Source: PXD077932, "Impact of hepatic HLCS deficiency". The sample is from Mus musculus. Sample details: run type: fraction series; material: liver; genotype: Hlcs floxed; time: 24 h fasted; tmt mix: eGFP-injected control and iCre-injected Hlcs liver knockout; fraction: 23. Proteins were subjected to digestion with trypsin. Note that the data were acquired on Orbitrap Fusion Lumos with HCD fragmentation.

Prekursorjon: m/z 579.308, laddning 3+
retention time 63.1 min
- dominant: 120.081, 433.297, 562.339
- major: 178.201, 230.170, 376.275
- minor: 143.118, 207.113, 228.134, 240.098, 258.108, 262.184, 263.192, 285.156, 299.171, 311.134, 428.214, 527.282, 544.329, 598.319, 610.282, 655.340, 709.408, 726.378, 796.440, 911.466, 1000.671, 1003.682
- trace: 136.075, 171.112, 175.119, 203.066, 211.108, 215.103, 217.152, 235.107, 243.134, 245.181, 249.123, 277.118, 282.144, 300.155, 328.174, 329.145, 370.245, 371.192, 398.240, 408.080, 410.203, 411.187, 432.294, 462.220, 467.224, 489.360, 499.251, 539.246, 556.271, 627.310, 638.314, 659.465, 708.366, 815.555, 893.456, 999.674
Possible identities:
* VQGLEQAVDSFEGK(tmt) (0.99)
Mods: a TMT 6/10/11-plex tag on K14; Elemental formula: C73[13C]4H123N18[15N]O26; Monoisotopic mass: 1734.8991 Da; Backbone bonds with an ion: 12 of 13; Neutral mass: 1734.902 Da
Matched peaks: y1 +K(tmt) at 376.275; y2 +G at 433.297; y2++ at 217.152; y3 +E at 562.339; y4 +F at 709.408; y5 +S at 796.440; y6 +D at 911.466; b2 +VQ at 228.134; b3 +G at 285.156; b4 +L at 398.240; b5 +E at 527.282; b6 +Q at 655.340; b7 +A at 726.378; y3-H2O at 544.329; y6-H2O at 893.456; b2-NH3 at 211.108; b6-NH3 at 638.314; b7-H2O at 708.366; a4 at 370.245; internal GL-CO at 143.118; internal GL at 171.112; internal DS at 203.066; internal SF-CO at 207.113; internal VD at 215.103; internal SF at 235.107; internal EQ-H2O at 240.098; internal LE at 243.134; internal FE-CO at 249.123; internal EQ at 258.108; internal FE at 277.118; internal GLE-H2O at 282.144; internal QGL at 299.171; internal GLE at 300.155; internal EQA-H2O at 311.134; internal EQA at 329.145; internal LEQ at 371.192; internal QGLE at 428.214; immonium F at 120.081; tag ion at 230.170